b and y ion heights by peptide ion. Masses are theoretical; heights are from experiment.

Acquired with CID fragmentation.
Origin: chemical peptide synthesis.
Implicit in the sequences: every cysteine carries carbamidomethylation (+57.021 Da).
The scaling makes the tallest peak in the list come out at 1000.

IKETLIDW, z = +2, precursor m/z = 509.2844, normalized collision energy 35
698.445;1000 [b(6)]
320.124;880 [y(2)]
813.472;640 [b(7)]
205.097;470 [y(1)]
585.361;280 [b(5)]
433.208;210 [y(3)]
776.383;200 [y(6)]
407.239;130 [b(7)++]
472.277;130 [b(4)]
242.186;100 [b(2)]
546.292;100 [y(4)]
452.742;90 [y(7)++]
904.477;60 [y(7)]
371.229;40 [b(3)]
647.340;40 [y(5)]
236.642;30 [b(4)++]
349.726;10 [b(6)++]

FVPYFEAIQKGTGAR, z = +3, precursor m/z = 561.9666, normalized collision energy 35
719.872;1000 [b(13)++]
719.378;638 [y(13)++]
247.144;128 [b(2)]

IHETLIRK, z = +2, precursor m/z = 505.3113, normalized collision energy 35
448.769;1000 [y(7)++]
759.472;940 [y(6)]
251.150;610 [b(2)]
630.430;370 [y(5)]
380.193;290 [b(3)]
432.259;250 [b(7)++]
863.510;110 [b(7)]
416.298;90 [y(3)]
481.241;90 [b(4)]
529.382;80 [y(4)]
594.325;80 [b(5)]
303.214;50 [y(2)]
707.409;40 [b(6)]
147.113;20 [y(1)]
241.124;10 [b(4)++]

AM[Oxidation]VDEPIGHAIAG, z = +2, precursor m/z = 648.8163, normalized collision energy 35
562.218;1000 [b(5)]
575.782;830 [b(11)++]
611.300;530 [b(12)++]
735.415;250 [y(8)]
519.240;240 [b(10)++]
1078.553;180 [y(11)]
979.484;140 [y(10)]
525.278;110 [y(6)]
1150.556;110 [b(11)]
772.355;80 [b(7)]
864.457;80 [y(9)]
433.175;70 [b(4)]
1037.472;70 [b(10)]
219.080;60 [b(2)]
318.148;40 [b(3)]
613.298;40 [y(12)++]
539.780;30 [y(11)++]
468.257;20 [y(5)]
483.721;20 [b(9)++]
638.362;20 [y(7)]
966.435;20 [b(9)]
829.376;10 [b(8)]

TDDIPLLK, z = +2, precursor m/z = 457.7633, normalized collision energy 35
698.445;1000 [y(6)]
470.334;560 [y(4)]
217.082;380 [b(2)]
373.281;220 [y(3)]
332.109;210 [b(3)]
583.418;170 [y(5)]
445.193;160 [b(4)]
813.472;80 [y(7)]
768.414;60 [b(7)]
147.113;50 [y(1)]
542.246;40 [b(5)]
260.197;30 [y(2)]
655.330;30 [b(6)]
407.239;20 [y(7)++]

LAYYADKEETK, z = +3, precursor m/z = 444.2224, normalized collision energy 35
573.769;1000 [y(9)++]
609.288;240 [y(10)++]
185.128;70 [b(2)]
492.238;60 [y(8)++]
248.160;40 [y(2)]
542.253;20 [b(9)++]
410.706;10 [y(7)++]

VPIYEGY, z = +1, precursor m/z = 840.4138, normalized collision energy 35
602.318;1000 [b(5)]
741.345;470 [y(6)]
659.340;460 [b(6)]
531.209;360 [y(4)]
473.276;320 [b(4)]
310.213;100 [b(3)]
644.293;40 [y(5)]
368.145;30 [y(3)]

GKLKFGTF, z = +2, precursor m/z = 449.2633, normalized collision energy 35
712.403;1000 [y(6)]
186.124;310 [b(2)]
599.319;310 [y(5)]
427.303;180 [b(4)]
732.440;180 [b(7)]
166.086;150 [y(1)]
299.208;120 [b(3)]
366.724;100 [b(7)++]
420.753;70 [y(7)++]
267.134;40 [y(2)]
471.224;40 [y(4)]
574.371;40 [b(5)]
631.393;40 [b(6)]
300.163;20 [y(5)++]
324.155;10 [y(3)]
356.705;10 [y(6)++]

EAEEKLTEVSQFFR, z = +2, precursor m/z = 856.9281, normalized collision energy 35
1013.505;1000 [y(8)]
1126.589;780 [y(9)]
684.346;470 [y(5)]
783.415;440 [y(6)]
912.457;370 [y(7)]
692.367;230 [y(11)++]
700.351;210 [b(6)]
627.846;150 [y(10)++]
1254.684;130 [y(10)]
792.407;110 [y(13)++]
597.314;100 [y(4)]
1029.510;100 [b(9)]
469.256;90 [y(3)]
930.441;80 [b(8)]
801.399;70 [b(7)]
587.267;50 [b(5)]
322.187;40 [y(2)]
756.888;40 [y(12)++]
1383.727;40 [y(11)]
459.172;30 [b(4)]
1116.542;30 [b(10)]
1244.600;30 [b(11)]
1538.737;30 [b(13)]
330.130;20 [b(3)]
1391.669;20 [b(12)]

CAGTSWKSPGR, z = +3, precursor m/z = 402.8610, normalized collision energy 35
488.221;1000 [b(9)++]
523.773;400 [y(10)++]
416.225;370 [y(4)]
396.179;350 [b(7)++]
329.193;270 [y(3)]
232.140;120 [y(2)]
459.743;90 [y(8)++]
409.219;70 [y(7)++]
544.320;70 [y(5)]
272.664;60 [y(5)++]
365.703;60 [y(6)++]
175.119;50 [y(1)]
208.616;50 [y(4)++]
165.100;30 [y(3)++]
439.695;30 [b(8)++]
289.096;20 [b(3)]
477.176;20 [b(5)]
663.255;20 [b(6)]
791.350;10 [b(7)]

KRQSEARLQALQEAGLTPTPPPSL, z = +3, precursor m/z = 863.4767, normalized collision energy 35
1040.069;1000 [b(19)++]
510.292;873 [y(5)]
413.239;225 [y(4)]
941.019;155 [b(17)++]
890.495;113 [b(16)++]
1088.584;99 [y(21)++]
708.393;70 [y(7)]
809.440;56 [y(8)]
316.187;42 [y(3)]
705.402;42 [b(12)++]
629.337;28 [b(5)]
769.924;28 [b(13)++]
805.442;28 [b(14)++]
980.547;28 [y(19)++]
1050.583;14 [y(11)]
1097.617;14 [b(9)]

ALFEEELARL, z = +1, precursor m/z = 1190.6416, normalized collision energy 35
1059.547;1000 [b(9)]
730.409;790 [y(6)]
601.367;579 [y(5)]
472.324;421 [y(4)]
719.325;316 [b(6)]
832.409;211 [b(7)]
1006.520;211 [y(8)]
903.446;158 [b(8)]
359.240;105 [y(3)]
590.282;53 [b(5)]
859.452;53 [y(7)]

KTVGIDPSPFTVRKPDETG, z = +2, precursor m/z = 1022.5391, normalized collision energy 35
1430.727;1000 [y(13)]
614.351;450 [b(6)]
869.978;160 [b(16)++]
958.492;120 [y(18)++]
715.867;110 [y(13)++]
985.023;70 [b(18)++]
907.968;50 [y(17)++]
1246.643;50 [y(11)]
1545.754;50 [y(14)]
802.405;40 [y(7)]
934.499;40 [b(17)++]
499.324;30 [b(5)]
518.209;20 [y(5)]
763.938;20 [b(14)++]
798.436;20 [b(8)]
858.434;20 [y(16)++]
901.474;20 [y(8)]
1002.521;20 [y(9)]
1242.673;20 [b(12)]
1526.869;20 [b(14)]
623.825;10 [y(11)++]
646.304;10 [y(6)]
1398.774;10 [b(13)]
1715.860;10 [y(16)]

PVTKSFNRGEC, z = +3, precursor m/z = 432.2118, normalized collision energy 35
549.753;1000 [y(9)++]
599.288;480 [y(10)++]
558.793;280 [b(10)++]
179.048;160 [y(1)]
869.357;130 [y(7)]
197.128;90 [b(2)]
499.230;90 [y(8)++]
635.257;70 [y(5)]
465.761;40 [b(8)++]
782.325;40 [y(6)]
298.176;30 [b(3)]
521.214;30 [y(4)]
308.091;20 [y(2)]
365.113;20 [y(3)]
387.711;20 [b(7)++]
391.666;20 [y(6)++]
426.271;20 [b(4)]
494.272;20 [b(9)++]